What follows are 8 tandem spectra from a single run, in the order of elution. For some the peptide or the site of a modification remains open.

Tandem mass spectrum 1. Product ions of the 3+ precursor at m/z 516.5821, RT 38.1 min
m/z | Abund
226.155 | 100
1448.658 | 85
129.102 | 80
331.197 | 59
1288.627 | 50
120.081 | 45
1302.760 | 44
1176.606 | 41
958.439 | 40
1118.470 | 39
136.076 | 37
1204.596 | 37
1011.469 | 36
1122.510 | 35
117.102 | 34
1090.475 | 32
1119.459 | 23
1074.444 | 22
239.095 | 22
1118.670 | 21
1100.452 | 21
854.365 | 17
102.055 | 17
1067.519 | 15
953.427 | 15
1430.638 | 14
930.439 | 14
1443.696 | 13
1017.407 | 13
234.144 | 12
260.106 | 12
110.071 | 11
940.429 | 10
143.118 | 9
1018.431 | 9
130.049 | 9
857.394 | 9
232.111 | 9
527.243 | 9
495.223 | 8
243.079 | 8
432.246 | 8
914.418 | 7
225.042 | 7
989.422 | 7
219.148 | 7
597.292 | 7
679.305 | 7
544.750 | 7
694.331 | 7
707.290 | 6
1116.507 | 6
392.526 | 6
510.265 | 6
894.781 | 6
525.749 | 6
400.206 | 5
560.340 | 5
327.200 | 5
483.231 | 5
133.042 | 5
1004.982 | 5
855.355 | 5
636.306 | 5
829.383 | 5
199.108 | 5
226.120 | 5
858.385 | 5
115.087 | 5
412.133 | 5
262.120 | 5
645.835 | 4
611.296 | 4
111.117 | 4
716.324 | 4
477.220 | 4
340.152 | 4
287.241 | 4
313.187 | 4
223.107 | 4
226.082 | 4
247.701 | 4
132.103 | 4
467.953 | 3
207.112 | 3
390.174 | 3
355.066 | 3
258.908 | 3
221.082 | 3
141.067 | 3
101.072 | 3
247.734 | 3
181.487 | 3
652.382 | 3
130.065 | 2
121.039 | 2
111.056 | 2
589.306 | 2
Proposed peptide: VC[Carbamidomethyl]GERGFFYTPKS 0.99
Calculated monoisotopic mass: 1546.7238 Da
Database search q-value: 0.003
Protein: Insulin-1 (Ins1, P01325)
Peak assignments:
234.144 y2
331.197 y3
432.246 y4
1288.627 y11
1448.658 y12
260.106 b2
953.427 b8
477.220 b8(2+)
313.187 y3-H2O
636.306 y11-NH3(2+)
1430.638 y12-H2O
716.324 y12-NH3(2+)
232.111 a2
327.200 TPK internal
102.055 E immonium
120.081 F immonium
133.042 C(cam) immonium
136.076 Y immonium

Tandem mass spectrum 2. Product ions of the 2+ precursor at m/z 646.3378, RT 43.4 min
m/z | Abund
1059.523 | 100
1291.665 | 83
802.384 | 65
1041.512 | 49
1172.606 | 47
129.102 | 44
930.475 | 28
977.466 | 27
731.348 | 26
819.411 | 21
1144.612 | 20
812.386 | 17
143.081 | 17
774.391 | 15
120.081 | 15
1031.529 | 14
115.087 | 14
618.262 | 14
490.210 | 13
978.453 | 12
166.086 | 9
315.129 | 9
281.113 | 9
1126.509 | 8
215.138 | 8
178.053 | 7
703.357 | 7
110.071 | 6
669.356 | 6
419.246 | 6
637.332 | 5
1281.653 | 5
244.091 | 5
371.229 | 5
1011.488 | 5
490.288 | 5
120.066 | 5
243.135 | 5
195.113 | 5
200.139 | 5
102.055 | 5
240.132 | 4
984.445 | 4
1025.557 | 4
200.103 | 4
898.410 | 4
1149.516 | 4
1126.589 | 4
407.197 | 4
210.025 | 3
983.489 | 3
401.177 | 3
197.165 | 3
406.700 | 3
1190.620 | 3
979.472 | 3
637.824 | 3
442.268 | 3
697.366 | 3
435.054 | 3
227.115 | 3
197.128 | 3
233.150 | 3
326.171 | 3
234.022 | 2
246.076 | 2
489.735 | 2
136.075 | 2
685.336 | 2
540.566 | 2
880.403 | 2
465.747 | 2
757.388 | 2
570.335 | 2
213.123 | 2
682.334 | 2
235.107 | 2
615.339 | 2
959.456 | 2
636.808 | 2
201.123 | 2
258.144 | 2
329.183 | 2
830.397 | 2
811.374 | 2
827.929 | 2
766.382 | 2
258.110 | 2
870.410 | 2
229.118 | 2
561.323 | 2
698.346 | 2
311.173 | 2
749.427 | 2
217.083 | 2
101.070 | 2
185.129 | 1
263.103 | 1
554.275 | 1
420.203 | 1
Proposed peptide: SRMDQLAKELT 0.95
Calculated monoisotopic mass: 1290.6602 Da
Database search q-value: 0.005
Protein: Chromogranin-A (Chga, P26339)
Peak assignments:
120.066 y1
233.150 y2
490.288 y4
561.323 y5
490.210 b4
618.262 b5
731.348 b6
802.384 b7
930.475 b8
465.747 b8(2+)
1059.523 b9
1172.606 b10
102.055 y1-H2O
215.138 y2-H2O
227.115 b2-NH3
1041.512 b9-H2O
703.357 a6
774.391 a7
1031.529 a9
1144.612 a10
637.332 precursor-H2O(2+)
637.824 precursor-NH3(2+)
1291.665 precursor
185.129 LA internal
200.139 AK internal
240.132 KE-H2O internal
243.135 EL internal
244.091 DQ internal
258.144 KE internal
311.173 AKE-H2O internal
329.183 AKE internal
371.229 KEL internal
442.268 LAKE internal
101.070 Q immonium

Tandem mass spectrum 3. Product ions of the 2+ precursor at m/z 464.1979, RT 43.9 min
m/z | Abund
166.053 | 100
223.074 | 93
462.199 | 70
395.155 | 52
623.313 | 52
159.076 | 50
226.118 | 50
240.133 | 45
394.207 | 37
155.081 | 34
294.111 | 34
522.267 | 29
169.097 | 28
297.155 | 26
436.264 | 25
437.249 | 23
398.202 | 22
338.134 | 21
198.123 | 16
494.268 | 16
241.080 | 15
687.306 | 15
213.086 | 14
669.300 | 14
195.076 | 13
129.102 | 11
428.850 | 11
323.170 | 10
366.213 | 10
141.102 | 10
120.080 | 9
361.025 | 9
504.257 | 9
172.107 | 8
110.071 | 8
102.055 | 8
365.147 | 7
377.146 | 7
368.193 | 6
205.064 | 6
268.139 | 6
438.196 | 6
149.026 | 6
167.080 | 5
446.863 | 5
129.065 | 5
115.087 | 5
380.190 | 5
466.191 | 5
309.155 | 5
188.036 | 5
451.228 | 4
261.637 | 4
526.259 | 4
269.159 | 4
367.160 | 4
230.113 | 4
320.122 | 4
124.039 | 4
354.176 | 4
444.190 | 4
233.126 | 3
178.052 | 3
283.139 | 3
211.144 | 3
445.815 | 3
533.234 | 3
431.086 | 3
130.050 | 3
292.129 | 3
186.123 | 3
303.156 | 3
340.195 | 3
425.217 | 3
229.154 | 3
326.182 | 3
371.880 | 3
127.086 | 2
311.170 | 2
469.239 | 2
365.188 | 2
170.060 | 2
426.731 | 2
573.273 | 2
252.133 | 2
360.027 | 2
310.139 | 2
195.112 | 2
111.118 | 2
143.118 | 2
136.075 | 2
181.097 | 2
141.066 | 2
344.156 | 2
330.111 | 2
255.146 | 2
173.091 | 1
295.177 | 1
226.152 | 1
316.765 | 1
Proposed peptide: [Gln->pyro-Glu]-QEPGAPAAGM[Oxidation] 0.99
Calculated monoisotopic mass: 926.3804 Da
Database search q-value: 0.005
Peak assignments:
166.053 y1
223.074 y2
294.111 y3
365.147 y4
462.199 y5
533.234 y6
687.306 y8
241.080 b2
338.134 b3
395.155 b4
466.191 b5
159.076 y2-CH4SO
205.064 y2-H2O
230.113 y3-CH4SO
398.202 y5-CH4SO
469.239 y6-CH4SO
526.259 y7-CH4SO
623.313 y8-CH4SO
320.122 b3-H2O
377.146 b4-H2O
213.086 a2
310.139 a3
367.160 a4
438.196 a5
226.118 PGA internal
240.133 APA internal
297.155 GAPA internal
311.170 APAA internal
323.170 PGAP internal
394.207 PGAPA internal
102.055 E immonium

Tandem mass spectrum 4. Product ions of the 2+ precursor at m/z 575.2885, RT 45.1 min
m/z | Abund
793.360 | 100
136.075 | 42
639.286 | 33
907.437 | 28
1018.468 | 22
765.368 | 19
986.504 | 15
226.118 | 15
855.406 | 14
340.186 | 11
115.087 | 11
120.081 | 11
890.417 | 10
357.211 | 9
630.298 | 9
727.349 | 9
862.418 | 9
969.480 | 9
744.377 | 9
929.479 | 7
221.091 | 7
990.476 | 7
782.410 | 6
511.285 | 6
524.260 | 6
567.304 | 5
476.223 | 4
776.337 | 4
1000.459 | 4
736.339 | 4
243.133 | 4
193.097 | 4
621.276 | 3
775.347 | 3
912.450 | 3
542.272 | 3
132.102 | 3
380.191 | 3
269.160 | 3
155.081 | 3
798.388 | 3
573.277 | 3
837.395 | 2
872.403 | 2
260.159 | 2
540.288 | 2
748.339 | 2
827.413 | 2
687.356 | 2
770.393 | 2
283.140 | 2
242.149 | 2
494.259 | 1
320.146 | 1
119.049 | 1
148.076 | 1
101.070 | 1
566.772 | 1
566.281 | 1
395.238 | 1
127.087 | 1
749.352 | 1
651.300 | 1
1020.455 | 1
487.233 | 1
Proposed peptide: YGFRDPGPQL 0.99
Calculated monoisotopic mass: 1148.5615 Da
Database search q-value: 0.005
Protein: Chromogranin-A (Chga, P26339)
Peak assignments:
132.102 y1
260.159 y2
357.211 y3
511.285 y5
782.410 y7
929.479 y8
986.504 y9
221.091 b2
524.260 b4
639.286 b5
320.146 b5(2+)
736.339 b6
793.360 b7
890.417 b8
1018.468 b9
242.149 y2-H2O
243.133 y2-NH3
340.186 y3-NH3
494.259 y5-NH3
912.450 y8-NH3
969.480 y9-NH3
621.276 b5-H2O
775.347 b7-H2O
776.337 b7-NH3
872.403 b8-H2O
1000.459 b9-H2O
193.097 a2
765.368 a7
862.418 a8
990.476 a9
566.281 precursor-H2O(2+)
566.772 precursor-NH3(2+)
127.087 PG-CO internal
155.081 PG internal
226.118 PQ internal
283.140 GPQ internal
380.191 PGPQ internal
476.223 GFRD internal
101.070 Q immonium
120.081 F immonium
136.075 Y immonium

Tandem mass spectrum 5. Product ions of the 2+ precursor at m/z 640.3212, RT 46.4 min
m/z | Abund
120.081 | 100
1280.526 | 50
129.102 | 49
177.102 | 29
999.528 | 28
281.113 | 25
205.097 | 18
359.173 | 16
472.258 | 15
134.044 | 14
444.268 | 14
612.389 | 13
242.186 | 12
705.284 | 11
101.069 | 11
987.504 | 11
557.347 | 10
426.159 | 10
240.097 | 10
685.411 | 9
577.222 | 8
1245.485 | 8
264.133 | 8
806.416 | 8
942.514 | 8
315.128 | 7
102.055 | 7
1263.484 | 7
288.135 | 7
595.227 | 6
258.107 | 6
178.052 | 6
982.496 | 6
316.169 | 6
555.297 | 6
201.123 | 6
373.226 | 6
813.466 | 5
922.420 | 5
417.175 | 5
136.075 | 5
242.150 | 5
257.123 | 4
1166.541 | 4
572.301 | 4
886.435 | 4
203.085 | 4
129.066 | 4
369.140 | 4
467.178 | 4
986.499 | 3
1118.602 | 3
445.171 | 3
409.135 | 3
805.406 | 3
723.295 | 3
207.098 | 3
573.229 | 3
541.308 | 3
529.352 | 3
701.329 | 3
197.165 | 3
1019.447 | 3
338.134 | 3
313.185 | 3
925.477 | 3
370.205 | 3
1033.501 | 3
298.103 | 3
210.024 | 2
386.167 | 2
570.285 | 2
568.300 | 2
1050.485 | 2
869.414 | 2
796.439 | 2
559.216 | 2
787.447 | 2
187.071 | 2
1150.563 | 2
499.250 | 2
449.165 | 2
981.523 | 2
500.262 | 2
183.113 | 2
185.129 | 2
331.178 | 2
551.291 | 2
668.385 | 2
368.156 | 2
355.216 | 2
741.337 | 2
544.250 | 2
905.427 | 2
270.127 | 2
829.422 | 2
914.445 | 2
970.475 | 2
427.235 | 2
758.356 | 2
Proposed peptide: IKMALQQEGFD 0.99
Calculated monoisotopic mass: 1278.6278 Da
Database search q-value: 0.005
Protein: Neuroendocrine convertase 2 (Pcsk2, P21661)
Peak assignments:
134.044 y1
281.113 y2
338.134 y3
467.178 y4
595.227 y5
723.295 y6
1166.541 y10
242.186 b2
373.226 b3
444.268 b4
557.347 b5
685.411 b6
813.466 b7
942.514 b8
999.528 b9
500.262 b9(2+)
449.165 y4-H2O
577.222 y5-H2O
705.284 y6-H2O
355.216 b3-H2O
427.235 b4-NH3
668.385 b6-NH3
796.439 b7-NH3
925.477 b8-NH3
981.523 b9-H2O
982.496 b9-NH3
529.352 a5
313.185 ALQ internal
315.128 QEG internal
316.169 MAL internal
331.178 KMA internal
368.156 QQE-H2O internal
370.205 LQQ internal
386.167 QQE internal
499.250 LQQE internal
101.069 Q immonium
102.055 E immonium
120.081 F immonium

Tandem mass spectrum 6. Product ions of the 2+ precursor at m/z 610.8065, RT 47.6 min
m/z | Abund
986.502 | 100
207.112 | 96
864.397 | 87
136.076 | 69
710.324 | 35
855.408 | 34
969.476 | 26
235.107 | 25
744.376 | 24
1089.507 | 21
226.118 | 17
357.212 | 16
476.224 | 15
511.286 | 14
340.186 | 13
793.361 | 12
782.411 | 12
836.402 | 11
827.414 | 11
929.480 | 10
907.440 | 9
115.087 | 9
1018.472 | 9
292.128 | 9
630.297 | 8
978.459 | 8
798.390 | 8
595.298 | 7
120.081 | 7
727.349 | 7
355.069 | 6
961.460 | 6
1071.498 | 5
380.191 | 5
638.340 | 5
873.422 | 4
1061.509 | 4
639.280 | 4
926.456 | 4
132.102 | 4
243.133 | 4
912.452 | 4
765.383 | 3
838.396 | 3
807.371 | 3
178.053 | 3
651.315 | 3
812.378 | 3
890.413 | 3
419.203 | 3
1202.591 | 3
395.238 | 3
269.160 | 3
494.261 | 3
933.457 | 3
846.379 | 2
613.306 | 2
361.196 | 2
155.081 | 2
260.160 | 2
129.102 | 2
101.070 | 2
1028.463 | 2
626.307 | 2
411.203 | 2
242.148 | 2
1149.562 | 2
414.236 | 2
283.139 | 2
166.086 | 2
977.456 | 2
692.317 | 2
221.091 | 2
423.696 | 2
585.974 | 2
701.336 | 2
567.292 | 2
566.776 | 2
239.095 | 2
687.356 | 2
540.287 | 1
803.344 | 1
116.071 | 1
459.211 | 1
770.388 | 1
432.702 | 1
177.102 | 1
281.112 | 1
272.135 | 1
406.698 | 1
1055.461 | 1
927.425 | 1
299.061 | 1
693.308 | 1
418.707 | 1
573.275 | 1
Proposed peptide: AYGFRDPGPQL 0.99
Calculated monoisotopic mass: 1219.5986 Da
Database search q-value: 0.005
Protein: Chromogranin-A (Chga, P26339)
Peak assignments:
132.102 y1
260.160 y2
357.212 y3
414.236 y4
511.286 y5
626.307 y6
782.411 y7
929.480 y8
986.502 y9
1149.562 y10
235.107 b2
292.128 b3
595.298 b5
710.324 b6
807.371 b7
864.397 b8
432.702 b8(2+)
1089.507 b10
242.148 y2-H2O
243.133 y2-NH3
340.186 y3-NH3
494.261 y5-NH3
765.383 y7-NH3
912.452 y8-NH3
969.476 y9-NH3
566.776 y10-NH3(2+)
692.317 b6-H2O
846.379 b8-H2O
423.696 b8-H2O(2+)
1071.498 b10-H2O
207.112 a2
836.402 a8
1061.509 a10
155.081 PG internal
221.091 YG internal
226.118 PQ internal
272.135 RD internal
283.139 GPQ internal
361.196 GFR internal
380.191 PGPQ internal
419.203 FRD internal
476.224 GFRD internal
101.070 Q immonium
120.081 F immonium
136.076 Y immonium

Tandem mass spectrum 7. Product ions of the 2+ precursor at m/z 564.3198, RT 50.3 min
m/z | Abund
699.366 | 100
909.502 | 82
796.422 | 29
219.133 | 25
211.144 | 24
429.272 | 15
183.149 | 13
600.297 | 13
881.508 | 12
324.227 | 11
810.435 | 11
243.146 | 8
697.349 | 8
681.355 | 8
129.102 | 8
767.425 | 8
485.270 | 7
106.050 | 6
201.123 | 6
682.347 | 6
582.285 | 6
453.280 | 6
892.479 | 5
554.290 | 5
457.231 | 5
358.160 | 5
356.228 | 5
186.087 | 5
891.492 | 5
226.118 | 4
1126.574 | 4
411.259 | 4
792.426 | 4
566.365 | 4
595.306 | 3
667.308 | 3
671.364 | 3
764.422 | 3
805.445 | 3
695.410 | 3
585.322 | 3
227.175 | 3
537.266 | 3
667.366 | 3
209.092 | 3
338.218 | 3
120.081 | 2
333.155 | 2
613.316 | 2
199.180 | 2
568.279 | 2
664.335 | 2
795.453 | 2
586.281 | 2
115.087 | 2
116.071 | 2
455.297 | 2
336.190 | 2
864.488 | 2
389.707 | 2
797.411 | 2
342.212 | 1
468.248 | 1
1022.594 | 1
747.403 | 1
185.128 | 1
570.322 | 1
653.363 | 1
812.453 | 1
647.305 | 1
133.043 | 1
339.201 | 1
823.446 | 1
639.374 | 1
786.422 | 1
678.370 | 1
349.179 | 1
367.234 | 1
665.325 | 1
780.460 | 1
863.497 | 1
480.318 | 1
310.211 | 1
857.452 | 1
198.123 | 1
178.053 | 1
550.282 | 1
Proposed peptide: NKLEDVPLLS 0.98
Calculated monoisotopic mass: 1126.6234 Da
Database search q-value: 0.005
Protein: Urocortin-3 (Ucn3, Q924A4)
Peak assignments:
106.050 y1
219.133 y2
429.272 y4
243.146 b2
356.228 b3
485.270 b4
600.297 b5
699.366 b6
796.422 b7
909.502 b8
1022.594 b9
201.123 y2-H2O
411.259 y4-H2O
226.118 b2-NH3
338.218 b3-H2O
339.201 b3-NH3
468.248 b4-NH3
582.285 b5-H2O
681.355 b6-H2O
682.347 b6-NH3
389.707 b7-H2O(2+)
891.492 b8-H2O
892.479 b8-NH3
881.508 a8
183.149 PL-CO internal
199.180 LL-CO internal
211.144 PL internal
227.175 LL internal
310.211 VPL internal
324.227 PLL internal
358.160 LED internal
457.231 LEDV internal

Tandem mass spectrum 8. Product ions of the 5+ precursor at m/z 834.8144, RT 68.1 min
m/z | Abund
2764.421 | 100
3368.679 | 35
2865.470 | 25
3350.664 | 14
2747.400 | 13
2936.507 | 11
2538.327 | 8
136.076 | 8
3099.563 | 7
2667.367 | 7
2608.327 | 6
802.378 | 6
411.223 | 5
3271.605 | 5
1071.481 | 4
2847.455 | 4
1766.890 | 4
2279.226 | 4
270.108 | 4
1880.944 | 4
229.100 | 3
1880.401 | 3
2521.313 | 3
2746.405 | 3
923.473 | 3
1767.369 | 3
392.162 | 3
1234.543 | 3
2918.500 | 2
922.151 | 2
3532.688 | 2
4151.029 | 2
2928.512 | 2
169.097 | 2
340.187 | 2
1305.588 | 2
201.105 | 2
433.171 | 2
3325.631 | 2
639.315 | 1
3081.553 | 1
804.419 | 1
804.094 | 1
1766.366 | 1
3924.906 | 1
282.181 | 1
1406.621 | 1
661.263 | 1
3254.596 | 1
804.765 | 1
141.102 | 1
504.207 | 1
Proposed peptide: no peptide assigned

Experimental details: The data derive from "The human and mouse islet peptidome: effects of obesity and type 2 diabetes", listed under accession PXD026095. Organisms in this study: Homo sapiens and Mus musculus. Enzyme field: none; sample not digested. Instrument | Q Exactive.